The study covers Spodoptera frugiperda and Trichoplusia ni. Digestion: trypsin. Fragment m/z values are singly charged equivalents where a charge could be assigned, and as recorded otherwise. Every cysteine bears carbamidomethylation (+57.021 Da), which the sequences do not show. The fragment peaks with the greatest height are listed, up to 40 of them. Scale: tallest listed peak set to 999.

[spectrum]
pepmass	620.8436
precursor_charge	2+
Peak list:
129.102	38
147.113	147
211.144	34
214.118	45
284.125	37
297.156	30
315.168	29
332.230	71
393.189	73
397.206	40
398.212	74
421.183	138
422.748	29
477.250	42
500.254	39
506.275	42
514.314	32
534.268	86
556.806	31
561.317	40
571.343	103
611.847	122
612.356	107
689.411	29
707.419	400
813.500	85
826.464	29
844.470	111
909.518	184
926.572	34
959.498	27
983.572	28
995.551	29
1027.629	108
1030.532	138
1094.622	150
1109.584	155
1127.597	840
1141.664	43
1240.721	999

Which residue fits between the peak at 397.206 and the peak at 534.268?
The observed gap, 137.062, agrees with the residue mass of histidine (H), 137.059.

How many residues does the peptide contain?
12 amino acid residues.

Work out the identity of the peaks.
129.102 = y1-18, 147.113 = y1, 211.144 = b2, 214.118 = int VGG, 284.125 = int PAD, 397.206 = b4, 398.212 = y4, 421.183 = int PADH, 422.748 = y8(2+), 506.275 = a5, 534.268 = b5, 561.317 = int PLVGGH, 611.847 = parent-18(2+), 707.419 = y7, 844.470 = y8, 959.498 = y9, 1030.532 = y10, 1109.584 = y11-18, 1127.597 = y11

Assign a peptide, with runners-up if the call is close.
IPADHPLVGGHK, almost certain, 99%

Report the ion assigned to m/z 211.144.
The ion b2 gives the peak at m/z 211.144; it corresponds to the first 2 residues (IP), charge 1+.

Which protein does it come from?
Coronin (LOC118275221, A0A9R0EXD6, Spodoptera frugiperda), residues 129 to 140; it is shared, with other genes numbering 1.